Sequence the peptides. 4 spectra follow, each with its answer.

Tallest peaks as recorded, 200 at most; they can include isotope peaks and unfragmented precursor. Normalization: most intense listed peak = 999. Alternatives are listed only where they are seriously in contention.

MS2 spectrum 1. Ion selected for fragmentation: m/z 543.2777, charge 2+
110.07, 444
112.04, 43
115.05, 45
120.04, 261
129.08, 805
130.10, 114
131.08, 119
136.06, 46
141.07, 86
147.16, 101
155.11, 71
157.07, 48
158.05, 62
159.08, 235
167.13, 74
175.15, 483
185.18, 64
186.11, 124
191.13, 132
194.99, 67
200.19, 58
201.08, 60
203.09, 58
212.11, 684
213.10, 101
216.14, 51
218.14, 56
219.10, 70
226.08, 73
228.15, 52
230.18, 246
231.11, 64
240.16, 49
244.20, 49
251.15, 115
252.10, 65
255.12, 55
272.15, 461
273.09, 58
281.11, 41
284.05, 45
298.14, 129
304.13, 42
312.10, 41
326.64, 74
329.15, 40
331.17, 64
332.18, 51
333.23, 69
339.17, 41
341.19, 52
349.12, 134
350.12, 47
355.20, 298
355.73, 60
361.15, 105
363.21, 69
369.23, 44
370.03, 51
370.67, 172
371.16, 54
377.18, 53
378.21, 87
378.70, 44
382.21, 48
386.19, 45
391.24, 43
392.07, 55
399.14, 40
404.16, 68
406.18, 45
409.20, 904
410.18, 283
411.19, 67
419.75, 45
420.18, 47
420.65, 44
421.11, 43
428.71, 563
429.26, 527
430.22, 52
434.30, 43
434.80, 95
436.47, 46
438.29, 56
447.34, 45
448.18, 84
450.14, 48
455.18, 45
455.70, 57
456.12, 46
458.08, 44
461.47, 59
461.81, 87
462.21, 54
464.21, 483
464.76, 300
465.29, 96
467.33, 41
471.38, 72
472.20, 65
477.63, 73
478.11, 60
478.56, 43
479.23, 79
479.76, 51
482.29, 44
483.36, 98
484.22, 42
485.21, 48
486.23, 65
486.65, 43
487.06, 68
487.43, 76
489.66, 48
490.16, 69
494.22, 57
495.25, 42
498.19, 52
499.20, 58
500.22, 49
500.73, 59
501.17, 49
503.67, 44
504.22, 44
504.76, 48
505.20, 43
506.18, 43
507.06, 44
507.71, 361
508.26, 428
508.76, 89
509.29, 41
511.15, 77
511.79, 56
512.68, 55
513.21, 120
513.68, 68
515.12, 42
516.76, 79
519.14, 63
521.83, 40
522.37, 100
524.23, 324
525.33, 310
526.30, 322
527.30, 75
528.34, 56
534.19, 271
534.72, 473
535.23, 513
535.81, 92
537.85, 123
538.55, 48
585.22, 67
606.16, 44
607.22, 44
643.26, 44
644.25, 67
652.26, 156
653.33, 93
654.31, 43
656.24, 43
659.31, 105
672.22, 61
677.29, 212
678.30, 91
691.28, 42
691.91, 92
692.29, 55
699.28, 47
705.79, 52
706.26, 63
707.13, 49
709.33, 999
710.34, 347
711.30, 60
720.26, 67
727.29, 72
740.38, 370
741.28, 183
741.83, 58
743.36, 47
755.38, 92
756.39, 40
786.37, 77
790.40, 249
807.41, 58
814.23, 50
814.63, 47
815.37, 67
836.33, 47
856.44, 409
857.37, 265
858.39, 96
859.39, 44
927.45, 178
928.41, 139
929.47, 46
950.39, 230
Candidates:
1. ASAFGKDHPR (confidence 99%)
Labelled peaks: 175.15: y1+ +R; 272.15: y2+ +P; 409.20: y3+ +H; 524.23: y4+ +D; 652.26: y5+ +K; 709.33: y6+ +G; 355.20: y6++; 856.44: y7+ +F; 428.71: y7++; 927.45: y8+ +A; 464.21: y8++; 508.26: y9++ +S; 159.08: b2+ +AS; 230.18: b3+ +A; 377.18: b4+ +F; 677.29: b7+ +GKD; 141.07: b2-H2O+; 212.11: b3-H2O+; 659.31: b7-H2O+; 131.08: a2+; 349.12: a4+; 534.72: parent-H2O++; 535.23: parent-NH3++; 110.07: imm. H; 120.04: imm. F; 410.18: y3+ iso1; 678.30: b7+ iso1; 710.34: y6+ iso1; 857.37: y7+ iso1

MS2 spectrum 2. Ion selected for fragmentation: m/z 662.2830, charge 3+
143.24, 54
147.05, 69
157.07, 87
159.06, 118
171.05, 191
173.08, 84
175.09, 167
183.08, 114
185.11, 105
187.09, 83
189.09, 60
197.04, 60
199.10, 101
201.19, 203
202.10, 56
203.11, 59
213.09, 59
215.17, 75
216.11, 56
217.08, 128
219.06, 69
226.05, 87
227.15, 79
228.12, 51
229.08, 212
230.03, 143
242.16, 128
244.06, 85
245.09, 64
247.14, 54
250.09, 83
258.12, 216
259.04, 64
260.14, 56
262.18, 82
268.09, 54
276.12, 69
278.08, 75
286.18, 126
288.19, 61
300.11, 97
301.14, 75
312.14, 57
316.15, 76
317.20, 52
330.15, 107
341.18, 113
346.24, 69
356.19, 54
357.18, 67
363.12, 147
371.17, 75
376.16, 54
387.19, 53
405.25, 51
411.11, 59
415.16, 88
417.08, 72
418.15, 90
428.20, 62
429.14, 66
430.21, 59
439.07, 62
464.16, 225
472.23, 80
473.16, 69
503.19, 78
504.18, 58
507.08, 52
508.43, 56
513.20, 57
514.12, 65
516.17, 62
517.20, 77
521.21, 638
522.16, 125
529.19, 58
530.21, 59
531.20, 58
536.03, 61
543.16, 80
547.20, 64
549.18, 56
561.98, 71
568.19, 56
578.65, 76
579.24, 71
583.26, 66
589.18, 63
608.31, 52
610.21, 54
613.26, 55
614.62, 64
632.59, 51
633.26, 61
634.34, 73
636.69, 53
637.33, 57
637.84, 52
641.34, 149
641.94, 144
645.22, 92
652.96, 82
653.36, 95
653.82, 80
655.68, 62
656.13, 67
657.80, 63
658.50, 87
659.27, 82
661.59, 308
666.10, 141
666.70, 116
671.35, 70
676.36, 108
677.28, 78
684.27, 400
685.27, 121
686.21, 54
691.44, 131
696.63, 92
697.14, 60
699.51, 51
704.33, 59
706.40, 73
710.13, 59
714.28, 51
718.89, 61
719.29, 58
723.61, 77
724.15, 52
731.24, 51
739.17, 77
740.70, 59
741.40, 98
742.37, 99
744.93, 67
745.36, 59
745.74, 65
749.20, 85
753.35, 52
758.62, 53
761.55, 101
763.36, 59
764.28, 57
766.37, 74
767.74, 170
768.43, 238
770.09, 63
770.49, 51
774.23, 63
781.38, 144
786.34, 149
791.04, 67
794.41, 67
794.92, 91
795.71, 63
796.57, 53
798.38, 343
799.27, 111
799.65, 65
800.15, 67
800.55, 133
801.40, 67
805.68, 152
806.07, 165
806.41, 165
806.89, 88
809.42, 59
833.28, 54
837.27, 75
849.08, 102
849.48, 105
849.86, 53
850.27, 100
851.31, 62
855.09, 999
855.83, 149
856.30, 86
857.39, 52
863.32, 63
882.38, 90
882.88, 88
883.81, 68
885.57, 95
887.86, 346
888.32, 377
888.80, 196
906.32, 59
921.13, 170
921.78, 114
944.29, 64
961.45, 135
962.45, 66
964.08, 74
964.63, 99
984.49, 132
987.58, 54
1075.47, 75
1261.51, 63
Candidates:
1. GSMYDGLADNYNYGTTSR (confidence 99%)
Labelled peaks: 175.09: y1+ +R; 262.18: y2+ +S; 363.12: y3+ +T; 464.16: y4+ +T; 521.21: y5+ +G; 684.27: y6+ +Y; 798.38: y7+ +N; 961.45: y8+ +Y; 1075.47: y9+ +N; 1261.51: y11+ +AD; 855.09: y15++; 921.13: y16++ +M; 964.63: y17++ +S; 276.12: b3+ +GSM; 439.07: b4+ +Y; 157.07: y1-H2O+; 244.06: y2-H2O+; 522.16: y5+ iso1; 685.27: y6+ iso1; 799.27: y7+ iso1; 962.45: y8+ iso1

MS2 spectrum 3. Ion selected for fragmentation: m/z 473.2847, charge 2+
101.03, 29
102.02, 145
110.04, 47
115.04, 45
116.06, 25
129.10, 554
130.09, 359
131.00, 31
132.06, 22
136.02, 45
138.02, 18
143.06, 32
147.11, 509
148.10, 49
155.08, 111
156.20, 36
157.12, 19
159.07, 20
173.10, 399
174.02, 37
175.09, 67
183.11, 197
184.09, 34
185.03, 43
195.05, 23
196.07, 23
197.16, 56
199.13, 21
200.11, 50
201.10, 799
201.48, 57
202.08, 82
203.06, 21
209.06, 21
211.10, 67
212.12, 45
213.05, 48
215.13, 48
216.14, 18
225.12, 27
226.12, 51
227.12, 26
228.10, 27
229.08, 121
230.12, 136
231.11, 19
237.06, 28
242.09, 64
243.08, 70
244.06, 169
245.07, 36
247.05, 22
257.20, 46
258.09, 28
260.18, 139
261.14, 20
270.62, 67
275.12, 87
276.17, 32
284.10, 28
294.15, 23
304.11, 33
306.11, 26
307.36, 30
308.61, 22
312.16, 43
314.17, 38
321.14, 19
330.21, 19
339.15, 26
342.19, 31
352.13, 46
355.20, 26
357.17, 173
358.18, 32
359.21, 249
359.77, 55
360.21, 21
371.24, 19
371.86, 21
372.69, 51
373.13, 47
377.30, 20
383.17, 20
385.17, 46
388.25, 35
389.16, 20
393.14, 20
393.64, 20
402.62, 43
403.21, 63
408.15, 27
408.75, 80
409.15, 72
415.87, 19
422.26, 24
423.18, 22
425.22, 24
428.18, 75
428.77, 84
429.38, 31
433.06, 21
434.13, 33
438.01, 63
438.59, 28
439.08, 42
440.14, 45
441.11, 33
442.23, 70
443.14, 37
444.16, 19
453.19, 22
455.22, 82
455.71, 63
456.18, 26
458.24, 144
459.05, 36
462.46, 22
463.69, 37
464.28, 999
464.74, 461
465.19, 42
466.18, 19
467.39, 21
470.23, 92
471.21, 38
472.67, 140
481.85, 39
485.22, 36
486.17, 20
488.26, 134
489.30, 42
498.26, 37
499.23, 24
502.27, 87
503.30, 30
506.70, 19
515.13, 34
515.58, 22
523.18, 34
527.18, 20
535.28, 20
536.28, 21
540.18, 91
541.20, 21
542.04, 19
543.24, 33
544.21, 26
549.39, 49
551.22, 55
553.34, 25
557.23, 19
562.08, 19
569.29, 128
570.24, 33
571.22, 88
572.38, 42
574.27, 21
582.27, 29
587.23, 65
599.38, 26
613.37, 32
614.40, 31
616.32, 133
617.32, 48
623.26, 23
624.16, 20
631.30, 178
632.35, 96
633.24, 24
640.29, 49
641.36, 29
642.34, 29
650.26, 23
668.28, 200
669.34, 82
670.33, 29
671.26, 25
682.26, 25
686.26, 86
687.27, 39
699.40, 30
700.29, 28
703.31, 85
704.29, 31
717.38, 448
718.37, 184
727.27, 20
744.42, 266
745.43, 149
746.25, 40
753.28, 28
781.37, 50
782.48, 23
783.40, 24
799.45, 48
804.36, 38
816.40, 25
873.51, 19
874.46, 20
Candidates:
1. EVTKEVIK (confidence 99%)
Labelled peaks: 147.11: y1+ +K; 260.18: y2+ +I; 359.21: y3+ +V; 488.26: y4+ +E; 616.32: y5+ +K; 717.38: y6+ +T; 408.75: y7++ +V; 229.08: b2+ +EV; 458.24: b4+ +TK; 587.23: b5+ +E; 686.26: b6+ +V; 129.10: y1-H2O+; 470.23: y4-H2O+; 699.40: y6-H2O+; 211.10: b2-H2O+; 312.16: b3-H2O+; 569.29: b5-H2O+; 668.28: b6-H2O+; 781.37: b7-H2O+; 102.02: a1+; 201.10: a2+; 464.28: parent-H2O++; 459.05: b4+ iso1; 489.30: y4+ iso1; 617.32: y5+ iso1; 687.27: b6+ iso1; 718.37: y6+ iso1

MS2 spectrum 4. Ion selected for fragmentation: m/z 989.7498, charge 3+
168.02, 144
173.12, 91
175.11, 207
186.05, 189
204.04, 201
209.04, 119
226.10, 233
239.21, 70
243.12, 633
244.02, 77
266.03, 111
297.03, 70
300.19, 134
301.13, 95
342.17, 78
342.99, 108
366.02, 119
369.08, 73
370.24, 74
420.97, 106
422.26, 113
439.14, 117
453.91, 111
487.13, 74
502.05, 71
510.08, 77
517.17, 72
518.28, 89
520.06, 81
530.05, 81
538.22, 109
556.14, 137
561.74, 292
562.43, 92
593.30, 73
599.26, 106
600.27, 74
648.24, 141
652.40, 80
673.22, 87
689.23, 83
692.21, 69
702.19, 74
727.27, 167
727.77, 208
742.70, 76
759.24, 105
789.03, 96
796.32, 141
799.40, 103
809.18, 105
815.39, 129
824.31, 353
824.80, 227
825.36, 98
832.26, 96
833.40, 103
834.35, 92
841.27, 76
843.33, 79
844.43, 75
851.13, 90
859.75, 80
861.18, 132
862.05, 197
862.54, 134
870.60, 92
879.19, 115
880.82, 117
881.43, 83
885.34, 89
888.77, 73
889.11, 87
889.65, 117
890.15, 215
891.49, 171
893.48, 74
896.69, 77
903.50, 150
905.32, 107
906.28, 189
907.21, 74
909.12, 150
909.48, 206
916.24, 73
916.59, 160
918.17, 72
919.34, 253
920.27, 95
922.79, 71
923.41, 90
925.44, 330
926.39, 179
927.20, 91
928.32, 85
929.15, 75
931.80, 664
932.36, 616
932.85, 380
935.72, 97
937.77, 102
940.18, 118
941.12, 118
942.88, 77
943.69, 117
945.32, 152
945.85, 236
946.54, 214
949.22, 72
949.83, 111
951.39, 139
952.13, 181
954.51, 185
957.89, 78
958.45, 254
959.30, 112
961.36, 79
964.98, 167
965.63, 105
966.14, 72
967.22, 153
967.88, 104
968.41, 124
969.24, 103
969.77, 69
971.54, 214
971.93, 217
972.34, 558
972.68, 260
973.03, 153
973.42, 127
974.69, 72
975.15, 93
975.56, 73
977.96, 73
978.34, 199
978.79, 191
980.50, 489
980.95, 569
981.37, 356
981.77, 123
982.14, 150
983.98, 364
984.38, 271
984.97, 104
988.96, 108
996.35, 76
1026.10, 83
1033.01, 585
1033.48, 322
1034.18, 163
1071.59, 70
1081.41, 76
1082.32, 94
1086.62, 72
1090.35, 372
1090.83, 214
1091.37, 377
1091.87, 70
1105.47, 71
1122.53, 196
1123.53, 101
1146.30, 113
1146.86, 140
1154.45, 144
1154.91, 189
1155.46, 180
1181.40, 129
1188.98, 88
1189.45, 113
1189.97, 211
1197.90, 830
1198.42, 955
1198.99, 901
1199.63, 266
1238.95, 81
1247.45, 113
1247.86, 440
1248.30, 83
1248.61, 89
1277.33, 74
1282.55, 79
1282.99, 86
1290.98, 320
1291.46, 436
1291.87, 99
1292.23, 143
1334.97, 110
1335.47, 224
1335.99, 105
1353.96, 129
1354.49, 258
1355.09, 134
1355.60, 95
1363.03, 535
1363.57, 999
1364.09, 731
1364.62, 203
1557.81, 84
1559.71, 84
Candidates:
1. NQGSSVSQDSDSQGHSEDSERWSGSASR (confidence 99%)
Labelled peaks: 175.11: y1+ +R; 239.21: y5++; 906.28: y8+ +RWS; 1122.53: y10+ +SE; 824.31: y15++; 932.36: y17++ +SQ; 1033.01: y19++ +SD; 1090.35: y20++ +D; 1154.45: y21++ +Q; 1198.42: y22++ +S; 1247.86: y23++ +V; 1291.46: y24++ +S; 1363.57: y26++ +GS; 243.12: b2+ +NQ; 300.19: b3+ +G; 967.22: b19++; 369.08: b4-H2O+; 885.34: b9-H2O+; 972.34: b10-H2O+; 957.89: b19-H2O++; 689.23: b14++ or y19+++; 983.98: parent-H2O+++; 907.21: y8+ iso1; 1123.53: y10+ iso1

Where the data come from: Source species: Homo sapiens. Digestion was done with trypsin. Low-resolution MS/MS; allow 0.5 m/z on fragment masses.